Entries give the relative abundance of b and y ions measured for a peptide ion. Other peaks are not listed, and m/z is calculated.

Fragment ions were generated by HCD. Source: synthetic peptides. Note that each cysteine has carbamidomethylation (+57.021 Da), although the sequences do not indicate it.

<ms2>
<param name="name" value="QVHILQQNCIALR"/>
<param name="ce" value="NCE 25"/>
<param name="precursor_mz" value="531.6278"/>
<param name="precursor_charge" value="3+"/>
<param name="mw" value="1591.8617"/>
<mz>175.12 288.20 316.68 359.24 360.21 424.24 437.73 472.32 478.28 481.26 561.28 591.36 632.35 683.37 719.42 746.40 847.48 874.46</mz>
<intensity>0.18 0.08 0.14 1.00 0.09 0.06 0.07 0.58 0.10 0.23 0.18 0.26 0.60 0.06 0.32 0.50 0.19 0.22</intensity>
<annotation>"y1" "y2" "y5(2+)" "y3" "b6(2+)" "b7(2+)" "y7(2+)" "y4" "b4" "b8(2+)" "b9(2+)" "b5" "y5" "y11(2+)" "b6" "y6" "b7" "y7"</annotation>
</ms2>

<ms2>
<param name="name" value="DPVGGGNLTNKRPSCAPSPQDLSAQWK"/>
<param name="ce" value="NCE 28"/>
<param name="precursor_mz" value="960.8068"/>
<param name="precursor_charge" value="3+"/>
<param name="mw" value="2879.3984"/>
<mz>147.11 213.09 312.16 333.19 369.18 483.22 532.29 597.26 619.32 732.40 777.38 847.43 904.94 914.44 1017.49 1035.51 1072.54 1075.01 1086.04 1142.58 1159.57 1256.62 1256.63 1274.61 1285.13 1327.66 1334.67</mz>
<intensity>0.23 0.72 0.28 0.46 0.14 0.12 0.11 0.08 0.14 0.25 0.09 0.13 0.14 0.17 0.30 0.12 0.23 0.16 0.25 0.28 0.33 0.58 0.58 0.16 1.00 0.10 0.30</intensity>
<annotation>"y1" "b2" "b3" "y2" "b4" "b6" "y4" "b7" "y5" "y6" "b15(2+)" "y7" "b18(2+)" "y16(2+)" "b20(2+)" "y18(2+)" "y9" "b21(2+)" "y19(2+)" "y20(2+)" "y10" "y23(2+)" "y11" "b25(2+)" "y24(2+)" "y12" "y25(2+)"</annotation>
</ms2>

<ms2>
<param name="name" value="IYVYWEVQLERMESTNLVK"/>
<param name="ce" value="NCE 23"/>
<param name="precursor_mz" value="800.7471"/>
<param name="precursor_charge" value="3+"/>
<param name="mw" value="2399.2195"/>
<mz>147.11 246.18 277.15 376.22 539.29 539.29 603.81 660.35 724.38 725.37 740.39 773.92 790.43 838.44 854.41 931.48 953.48 1013.01 1021.49 1062.54 1144.07</mz>
<intensity>0.03 0.01 0.66 0.35 0.13 0.13 0.05 0.07 0.07 0.06 0.02 0.17 0.02 0.38 0.03 0.66 0.02 0.92 0.02 1.00 0.10</intensity>
<annotation>"y1" "y2" "b2" "b3" "b4" "y9(2+)" "y10(2+)" "y11(2+)" "y12(2+)" "b5" "b11(2+)" "y13(2+)" "y7" "y14(2+)" "b6" "y15(2+)" "b7" "y16(2+)" "b16(2+)" "y17(2+)" "y18(2+)"</annotation>
</ms2>

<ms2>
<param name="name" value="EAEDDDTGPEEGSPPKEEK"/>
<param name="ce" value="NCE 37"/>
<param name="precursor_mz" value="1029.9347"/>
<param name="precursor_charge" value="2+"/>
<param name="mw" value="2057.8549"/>
<mz>147.11 201.09 276.16 330.13 405.20 445.16 533.29 560.18 613.80 630.35 642.31 675.21 692.83 727.40 776.26 814.43 833.28 871.45 1000.49 1129.54 1226.59 1283.61 1384.66 1499.69 1614.71</mz>
<intensity>0.04 0.11 0.04 0.02 0.06 0.02 0.05 0.01 0.02 0.19 0.01 0.01 0.01 1.00 0.01 0.07 0.01 0.16 0.09 0.03 0.13 0.17 0.06 0.03 0.01</intensity>
<annotation>"y1" "b2" "y2" "b3" "y3" "b4" "y4" "b5" "y11(2+)" "y5" "y12(2+)" "b6" "y13(2+)" "y6" "b7" "y7" "b8" "y8" "y9" "y10" "y11" "y12" "y13" "y14" "y15"</annotation>
</ms2>

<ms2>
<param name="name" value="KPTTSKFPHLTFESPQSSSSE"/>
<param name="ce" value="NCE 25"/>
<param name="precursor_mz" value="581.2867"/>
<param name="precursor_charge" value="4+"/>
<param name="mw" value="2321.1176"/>
<mz>148.06 226.15 235.09 322.12 327.20 409.16 496.19 505.60 512.78 515.28 534.62 566.97 569.32 609.65 619.85 638.66 643.38 693.38 721.30 725.70 757.90 790.45 801.42 808.33 849.95 913.98 957.49 1001.01</mz>
<intensity>0.64 0.03 0.49 0.10 0.01 0.03 0.05 0.08 0.05 0.01 0.21 0.12 0.05 0.22 0.06 0.18 0.01 0.11 0.10 0.02 0.38 0.02 1.00 0.02 0.05 0.21 0.04 0.02</intensity>
<annotation>"y1" "b2" "y2" "y3" "b3" "y4" "y5" "b13(3+)" "b9(2+)" "b5" "b14(3+)" "b15(3+)" "b10(2+)" "b16(3+)" "b11(2+)" "b17(3+)" "b6" "b12(2+)" "y7" "b20(3+)" "b13(2+)" "b7" "b14(2+)" "y8" "b15(2+)" "b16(2+)" "b17(2+)" "b18(2+)"</annotation>
</ms2>

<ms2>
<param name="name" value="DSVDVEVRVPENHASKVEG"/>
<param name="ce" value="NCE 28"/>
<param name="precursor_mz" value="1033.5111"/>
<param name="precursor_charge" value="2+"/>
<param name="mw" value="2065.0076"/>
<mz>203.07 302.13 417.16 432.25 519.28 590.31 645.27 711.38 727.37 738.86 774.38 817.89 825.43 841.42 881.94 882.95 900.44 931.47 932.48 976.00 996.00 999.51 1067.51 1225.61 1339.65</mz>
<intensity>0.05 0.05 0.11 0.17 0.27 0.17 0.07 0.13 0.12 0.20 0.35 0.25 0.41 0.12 0.98 0.26 0.14 1.00 0.25 0.37 0.96 0.31 0.27 0.12 0.08</intensity>
<annotation>"b2" "b3" "b4" "y4" "y5" "y6" "b6" "y13(2+)" "y7" "b13(2+)" "b14(2+)" "b15(2+)" "y15(2+)" "y8" "b16(2+)" "y16(2+)" "b8" "b17(2+)" "y17(2+)" "y18(2+)" "b18(2+)" "b9" "y10" "b11" "b12"</annotation>
</ms2>

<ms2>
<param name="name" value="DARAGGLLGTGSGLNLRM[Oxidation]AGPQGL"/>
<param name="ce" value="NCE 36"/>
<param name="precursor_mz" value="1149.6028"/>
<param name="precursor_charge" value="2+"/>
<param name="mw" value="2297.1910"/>
<mz>187.07 343.17 414.23 471.26 528.25 542.29 641.34 754.42 805.44 811.44 912.49 991.52 1056.54 1084.06 1092.09 1340.69</mz>
<intensity>0.11 0.56 0.61 0.40 0.11 0.15 0.19 0.34 0.48 0.08 0.12 0.09 0.14 0.11 1.00 0.09</intensity>
<annotation>"b2" "b3" "y4" "y5" "b6" "y6" "b7" "b8" "b17(2+)" "b9" "b10" "b21(2+)" "b12" "b23(2+)" "y23(2+)" "b15"</annotation>
</ms2>

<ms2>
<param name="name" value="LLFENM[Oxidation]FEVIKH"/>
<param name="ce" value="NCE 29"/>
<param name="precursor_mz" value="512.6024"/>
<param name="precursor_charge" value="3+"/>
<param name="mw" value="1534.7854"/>
<mz>156.08 227.18 248.67 284.17 374.24 386.72 397.26 460.24 496.32 517.26 581.78 617.33 625.37 655.32 711.86 764.36 772.44 919.47 1033.51 1162.56</mz>
<intensity>0.71 0.31 0.01 0.19 0.01 0.01 0.10 0.03 0.12 0.29 0.19 0.03 0.10 1.00 0.22 0.02 0.15 0.05 0.12 0.03</intensity>
<annotation>"y1" "b2" "y4(2+)" "y2" "b3" "y6(2+)" "y3" "y7(2+)" "y4" "y8(2+)" "y9(2+)" "b5" "y5" "y10(2+)" "y11(2+)" "b6" "y6" "y7" "y8" "y9"</annotation>
</ms2>